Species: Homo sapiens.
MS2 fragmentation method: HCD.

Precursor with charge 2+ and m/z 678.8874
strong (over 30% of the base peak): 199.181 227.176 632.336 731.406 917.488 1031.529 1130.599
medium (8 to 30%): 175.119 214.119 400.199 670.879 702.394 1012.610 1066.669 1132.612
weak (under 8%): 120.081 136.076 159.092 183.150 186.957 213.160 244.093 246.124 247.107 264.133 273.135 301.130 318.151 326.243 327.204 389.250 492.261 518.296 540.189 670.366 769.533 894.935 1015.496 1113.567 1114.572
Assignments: 175.119 y(1), 389.250 y(3), 518.296 y(4), 632.336 y(5), 731.406 y(6), 917.488 y(7), 1031.529 y(8), 1130.599 y(9), 227.176 b(2), 326.243 b(3), 1113.567 y(9)-NH3, 199.181 a(2), 670.366 precursor-NH3^2+, 213.160 int. IV, 214.119 int. VN, 244.093 int. NE, 273.135 int. NW-CO, 301.130 int. NW, 327.204 int. IVN, 400.199 int. VNW, 159.092 Imm-W, 1114.572 y(9)-NH3 isotope
First choice: IIVNWVNETLR
Match confidence: 0.99
Modified residues: none
Calculated mass: 1355.7561 Da
Precursor error: +3.0 ppm
Intensity explained: 82%
Measured neutral mass: 1355.760 Da